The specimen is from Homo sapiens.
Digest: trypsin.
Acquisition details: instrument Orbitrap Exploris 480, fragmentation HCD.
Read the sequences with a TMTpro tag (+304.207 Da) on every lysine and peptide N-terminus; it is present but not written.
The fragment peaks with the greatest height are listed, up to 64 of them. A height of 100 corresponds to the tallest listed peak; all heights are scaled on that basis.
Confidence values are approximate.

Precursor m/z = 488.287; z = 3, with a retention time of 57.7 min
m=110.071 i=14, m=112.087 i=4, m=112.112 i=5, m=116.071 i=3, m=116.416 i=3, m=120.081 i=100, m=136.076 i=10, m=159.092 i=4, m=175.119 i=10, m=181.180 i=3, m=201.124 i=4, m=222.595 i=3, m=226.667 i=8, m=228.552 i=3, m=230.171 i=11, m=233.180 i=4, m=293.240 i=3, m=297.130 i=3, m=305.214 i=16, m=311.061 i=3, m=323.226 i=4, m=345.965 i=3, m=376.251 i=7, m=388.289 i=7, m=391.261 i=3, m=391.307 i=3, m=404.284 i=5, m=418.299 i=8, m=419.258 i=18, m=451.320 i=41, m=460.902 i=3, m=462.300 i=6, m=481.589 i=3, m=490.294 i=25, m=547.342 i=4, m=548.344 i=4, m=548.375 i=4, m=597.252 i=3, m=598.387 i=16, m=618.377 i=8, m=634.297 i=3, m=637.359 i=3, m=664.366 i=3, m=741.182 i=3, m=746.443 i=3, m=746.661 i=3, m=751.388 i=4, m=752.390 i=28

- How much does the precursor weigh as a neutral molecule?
  The expression (m/z − 1.00728) × 3 evaluates to 1461.839 Da.

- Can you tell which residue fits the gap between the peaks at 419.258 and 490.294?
  Gap of 71.036 observed, consistent with residue mass 71.037 for alanine (A).

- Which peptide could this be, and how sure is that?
  1. NAFDLFK 99%

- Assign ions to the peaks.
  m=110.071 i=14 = none, m=112.087 i=4 = none, m=112.112 i=5 = none, m=116.071 i=3 = none, m=116.416 i=3 = none, m=120.081 i=100 = imm(F), m=136.076 i=10 = none, m=159.092 i=4 = none, m=175.119 i=10 = none, m=181.180 i=3 = none, m=201.124 i=4 = none, m=222.595 i=3 = none, m=226.667 i=8 = none, m=228.552 i=3 = none, m=230.171 i=11 = none, m=233.180 i=4 = none, m=293.240 i=3 = none, m=297.130 i=3 = none, m=305.214 i=16 = intact tag, m=311.061 i=3 = none, m=323.226 i=4 = none, m=345.965 i=3 = none, m=376.251 i=7 = none, m=388.289 i=7 = none, m=391.261 i=3 = a1, m=391.307 i=3 = none, m=404.284 i=5 = none, m=418.299 i=8 = none, m=419.258 i=18 = b1, m=451.320 i=41 = y1, m=460.902 i=3 = none, m=462.300 i=6 = a2, m=481.589 i=3 = none, m=490.294 i=25 = b2, m=547.342 i=4 = none, m=548.344 i=4 = none, m=548.375 i=4 = none, m=597.252 i=3 = none, m=598.387 i=16 = y2, m=618.377 i=8 = none, m=634.297 i=3 = none, m=637.359 i=3 = b3, m=664.366 i=3 = none, m=741.182 i=3 = none, m=746.443 i=3 = none, m=746.661 i=3 = none, m=751.388 i=4 = none, m=752.390 i=28 = b4